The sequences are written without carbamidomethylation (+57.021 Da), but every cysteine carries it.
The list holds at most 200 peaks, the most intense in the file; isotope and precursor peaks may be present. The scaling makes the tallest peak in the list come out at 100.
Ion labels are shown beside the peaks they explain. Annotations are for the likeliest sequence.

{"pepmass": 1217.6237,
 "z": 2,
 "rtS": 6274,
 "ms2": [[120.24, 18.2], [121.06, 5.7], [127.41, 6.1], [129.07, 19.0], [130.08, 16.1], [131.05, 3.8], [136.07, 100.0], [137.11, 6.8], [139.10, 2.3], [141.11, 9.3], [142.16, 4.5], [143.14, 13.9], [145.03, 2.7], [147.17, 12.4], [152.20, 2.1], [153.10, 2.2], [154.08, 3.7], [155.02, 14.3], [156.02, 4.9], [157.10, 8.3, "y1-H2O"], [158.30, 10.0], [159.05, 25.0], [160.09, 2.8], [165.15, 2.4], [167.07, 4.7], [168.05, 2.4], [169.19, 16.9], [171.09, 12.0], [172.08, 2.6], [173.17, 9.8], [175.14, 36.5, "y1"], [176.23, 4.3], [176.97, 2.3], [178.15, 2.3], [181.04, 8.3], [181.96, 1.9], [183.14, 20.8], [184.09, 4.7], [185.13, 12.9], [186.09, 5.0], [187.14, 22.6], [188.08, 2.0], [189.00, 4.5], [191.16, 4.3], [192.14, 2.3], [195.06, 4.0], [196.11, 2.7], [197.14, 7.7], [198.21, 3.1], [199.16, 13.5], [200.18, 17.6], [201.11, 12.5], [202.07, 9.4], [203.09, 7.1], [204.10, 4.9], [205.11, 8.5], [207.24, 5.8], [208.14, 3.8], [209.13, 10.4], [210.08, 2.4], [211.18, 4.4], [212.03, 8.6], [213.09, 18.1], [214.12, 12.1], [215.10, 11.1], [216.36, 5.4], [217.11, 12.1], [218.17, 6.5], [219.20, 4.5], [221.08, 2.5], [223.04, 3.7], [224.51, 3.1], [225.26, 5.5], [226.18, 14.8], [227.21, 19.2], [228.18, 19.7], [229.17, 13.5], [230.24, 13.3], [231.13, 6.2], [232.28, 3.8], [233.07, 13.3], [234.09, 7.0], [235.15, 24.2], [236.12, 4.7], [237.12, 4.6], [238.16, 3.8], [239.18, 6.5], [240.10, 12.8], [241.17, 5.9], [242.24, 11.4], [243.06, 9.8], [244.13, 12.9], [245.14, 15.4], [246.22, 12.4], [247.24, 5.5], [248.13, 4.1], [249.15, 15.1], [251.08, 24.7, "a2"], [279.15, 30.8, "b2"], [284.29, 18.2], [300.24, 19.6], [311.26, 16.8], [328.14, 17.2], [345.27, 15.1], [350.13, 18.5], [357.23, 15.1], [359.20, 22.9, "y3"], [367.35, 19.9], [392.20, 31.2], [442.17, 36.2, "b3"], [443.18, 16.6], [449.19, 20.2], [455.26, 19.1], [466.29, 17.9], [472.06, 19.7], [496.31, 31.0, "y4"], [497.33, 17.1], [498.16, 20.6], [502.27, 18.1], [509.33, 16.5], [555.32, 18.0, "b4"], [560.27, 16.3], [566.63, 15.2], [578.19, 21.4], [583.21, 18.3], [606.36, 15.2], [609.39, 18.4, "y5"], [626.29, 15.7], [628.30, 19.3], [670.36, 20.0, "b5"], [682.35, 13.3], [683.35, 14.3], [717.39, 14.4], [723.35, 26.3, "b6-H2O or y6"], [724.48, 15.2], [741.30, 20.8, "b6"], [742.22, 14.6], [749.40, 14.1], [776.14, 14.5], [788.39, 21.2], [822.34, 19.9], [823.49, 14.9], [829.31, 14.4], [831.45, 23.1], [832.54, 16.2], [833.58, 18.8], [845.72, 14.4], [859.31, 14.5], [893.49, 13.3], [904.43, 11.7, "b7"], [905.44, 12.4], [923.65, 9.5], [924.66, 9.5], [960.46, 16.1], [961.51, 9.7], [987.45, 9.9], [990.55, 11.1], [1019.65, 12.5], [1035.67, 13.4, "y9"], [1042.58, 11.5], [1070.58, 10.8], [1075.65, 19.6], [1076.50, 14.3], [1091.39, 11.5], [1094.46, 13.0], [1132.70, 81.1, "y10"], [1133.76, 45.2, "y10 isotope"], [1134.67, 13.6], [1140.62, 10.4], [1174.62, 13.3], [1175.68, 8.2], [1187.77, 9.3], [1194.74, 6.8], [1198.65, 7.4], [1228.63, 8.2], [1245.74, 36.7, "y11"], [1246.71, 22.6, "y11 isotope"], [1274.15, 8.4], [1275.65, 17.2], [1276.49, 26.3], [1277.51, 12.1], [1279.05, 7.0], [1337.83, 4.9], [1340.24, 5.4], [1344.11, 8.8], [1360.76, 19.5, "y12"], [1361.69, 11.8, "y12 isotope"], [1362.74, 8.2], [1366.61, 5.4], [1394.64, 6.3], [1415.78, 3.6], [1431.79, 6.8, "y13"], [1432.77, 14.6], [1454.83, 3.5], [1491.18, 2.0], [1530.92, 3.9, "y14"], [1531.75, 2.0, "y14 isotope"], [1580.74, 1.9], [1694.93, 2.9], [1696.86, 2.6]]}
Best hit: YDYLDAYVADLPNVVNLHAIR [almost certain, 99%]
Modified residues: none
Share of listed intensity explained: 21%
Backbone bonds with an ion: 15 of 20
From protein: Phosphoglucomutase, alpha-D-glucose phosphate-specific (pgm, A0QUA6)
Position in protein: 204-224
Species: Mycolicibacterium smegmatis
Measured neutral mass: 2433.233 Da

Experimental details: The sample comes from Mycolicibacterium smegmatis. Enzyme used for proteolysis: trypsin. The instrument was Orbitrap Fusion. Fragments were measured at unit resolution, so match them within 0.5 m/z.